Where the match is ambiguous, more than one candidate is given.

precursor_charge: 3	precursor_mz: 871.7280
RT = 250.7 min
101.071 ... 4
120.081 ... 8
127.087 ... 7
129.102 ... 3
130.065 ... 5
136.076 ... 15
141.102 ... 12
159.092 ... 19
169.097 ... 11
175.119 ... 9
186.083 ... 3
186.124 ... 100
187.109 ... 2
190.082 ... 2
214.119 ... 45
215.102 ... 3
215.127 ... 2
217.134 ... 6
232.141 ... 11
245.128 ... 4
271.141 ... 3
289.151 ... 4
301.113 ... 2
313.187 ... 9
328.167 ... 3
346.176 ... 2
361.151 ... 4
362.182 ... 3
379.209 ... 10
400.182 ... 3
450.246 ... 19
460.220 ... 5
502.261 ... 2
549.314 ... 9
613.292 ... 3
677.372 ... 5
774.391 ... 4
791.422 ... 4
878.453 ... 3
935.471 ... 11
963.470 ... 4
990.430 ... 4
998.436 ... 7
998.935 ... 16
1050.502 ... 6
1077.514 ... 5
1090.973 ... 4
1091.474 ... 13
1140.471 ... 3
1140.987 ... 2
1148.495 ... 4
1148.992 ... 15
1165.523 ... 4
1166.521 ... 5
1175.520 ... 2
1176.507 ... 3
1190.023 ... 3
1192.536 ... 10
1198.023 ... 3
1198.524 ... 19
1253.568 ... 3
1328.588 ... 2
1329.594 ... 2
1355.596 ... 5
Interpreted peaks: 175.119 is y1; 232.141 is y2; 379.209 is y3; 450.246 is y4; 549.314 is y5; 677.372 is y6; 791.422 is y7; 963.470 is y9; 1077.514 is y10; 1192.536 is y11; 1355.596 is y12; 214.119 is b2; 313.187 is b3; 613.292 is b6; 362.182 is y3-NH3; 774.391 is y7-NH3; 186.124 is a2; 187.109 is int. VD-CO; 215.102 is int. VD; 217.134 is int. PF-CO; 245.128 is int. PF; 301.113 is int. DGQ; 328.167 is int. PFT-H2O; 346.176 is int. PFT; 400.182 is int. VDGQ; 460.220 is int. PFTN; 101.071 is imm. Q; 120.081 is imm. F; 136.076 is imm. Y; 159.092 is imm. W
Candidates: {"NVVDGQPFTNWYDNGS(fo)NQVAFGR": 0.50}

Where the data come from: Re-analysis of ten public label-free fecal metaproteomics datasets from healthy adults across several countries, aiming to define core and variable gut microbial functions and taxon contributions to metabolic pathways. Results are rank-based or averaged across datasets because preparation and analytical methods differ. Fecal samples from existing datasets; LC-MS/MS data-dependent label-free acquisition on Orbitrap instruments, no subcellular or offline peptide fractionation; preparation per original studies. Experimental condition: organism: human gut metagenome; material: feces; clinical group: healthy. Digest: trypsin. These are HCD spectra acquired on orbitrap.